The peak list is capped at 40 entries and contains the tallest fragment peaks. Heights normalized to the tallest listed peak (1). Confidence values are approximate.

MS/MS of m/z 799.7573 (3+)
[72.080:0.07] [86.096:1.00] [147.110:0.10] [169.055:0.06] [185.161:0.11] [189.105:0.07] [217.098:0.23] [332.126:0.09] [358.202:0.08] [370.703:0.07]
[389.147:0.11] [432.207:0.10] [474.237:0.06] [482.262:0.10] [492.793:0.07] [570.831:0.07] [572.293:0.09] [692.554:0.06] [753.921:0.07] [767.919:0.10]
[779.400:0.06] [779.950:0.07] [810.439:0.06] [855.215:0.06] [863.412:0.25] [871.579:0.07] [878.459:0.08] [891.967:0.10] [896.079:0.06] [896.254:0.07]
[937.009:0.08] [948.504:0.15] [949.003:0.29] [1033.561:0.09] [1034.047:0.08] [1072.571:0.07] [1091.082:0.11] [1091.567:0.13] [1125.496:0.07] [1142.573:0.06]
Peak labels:
y1 147.110
y9 863.412
y9 2+ 432.207
y17 2+ 891.967
y18 2+ 948.504
y20 2+ 1033.561
y21 2+ 1091.082
y22 2+ 1142.573
b2 217.098
b3 332.126
b4 389.147
b14 2+ 767.919
y11-NH3 1072.571
a2 189.105
L/I immonium 86.096
y18 2+ 13C 949.003
Possible identities:
1) ICDGILNLLESHLIPSASSAESK - 90%
Mods: none | Theoretical neutral mass: 2396.2257 Da | Precursor mass error: +10.1 ppm | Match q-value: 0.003 | Precursor neutral mass: 2396.250 Da | Stretches of unproven order: N7-I14, P15-S22

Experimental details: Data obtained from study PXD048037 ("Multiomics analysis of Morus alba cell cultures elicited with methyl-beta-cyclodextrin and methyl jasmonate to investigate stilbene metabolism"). This sample is of Morus alba origin. Conditions of this sample: material: suspension culture cells; extract: total protein, phenol extraction, tryptic digest; time: 72 h. Cleavage enzyme: trypsin. Fragmentation by CID; spectra measured on 6550 iFunnel Q-TOF LC/MS.